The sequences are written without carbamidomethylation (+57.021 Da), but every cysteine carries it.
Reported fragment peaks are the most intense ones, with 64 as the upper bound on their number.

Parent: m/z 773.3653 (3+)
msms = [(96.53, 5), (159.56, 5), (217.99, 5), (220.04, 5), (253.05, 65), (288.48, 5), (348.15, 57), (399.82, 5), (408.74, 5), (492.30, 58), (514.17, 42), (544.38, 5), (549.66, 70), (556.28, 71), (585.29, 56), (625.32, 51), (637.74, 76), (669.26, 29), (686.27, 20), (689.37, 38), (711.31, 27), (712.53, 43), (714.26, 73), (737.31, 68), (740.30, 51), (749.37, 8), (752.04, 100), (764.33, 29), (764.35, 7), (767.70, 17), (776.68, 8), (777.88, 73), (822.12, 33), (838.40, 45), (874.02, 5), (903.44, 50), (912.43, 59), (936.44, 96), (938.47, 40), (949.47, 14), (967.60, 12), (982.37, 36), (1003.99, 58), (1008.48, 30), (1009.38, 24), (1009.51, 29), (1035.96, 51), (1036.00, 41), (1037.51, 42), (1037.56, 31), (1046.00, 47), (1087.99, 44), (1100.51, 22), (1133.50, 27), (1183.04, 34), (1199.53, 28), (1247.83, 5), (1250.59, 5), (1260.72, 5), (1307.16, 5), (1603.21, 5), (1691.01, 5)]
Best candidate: TM[+15.9949]VVHEKQDDLGKGGNEESTK 0.90
Modified residues: oxidation on M2
Elemental formula: C94H156N28O38S
Precursor error: -5.0 ppm
Species: Mus musculus
Observed mass: 2317.074 Da
Order not fixed by the main ion series: T1-V3, H5-D10, L11-G12, G15-S19, T20-K21
Assignments: {"348.15": "b3+", "749.37": "b13++", "764.35": "y7+", "767.70": "precursor-NH3+++", "777.88": "b14++", "936.44": "y17++", "949.47": "y9+", "1035.96": "b19++", "1100.51": "y20-NH3++", "1199.53": "b10+"}

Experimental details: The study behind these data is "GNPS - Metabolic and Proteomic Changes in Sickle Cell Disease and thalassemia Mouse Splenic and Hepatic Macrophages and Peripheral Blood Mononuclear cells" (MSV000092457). Biological source: Mus musculus. Recorded for this sample: material: spleen macrophages; health: beta-thalassemia; genotype: Hbbth3/+ (heterozygous beta1/beta2 globin deletion). The peptides result from digestion with trypsin. Instrument | timsTOF Pro 2.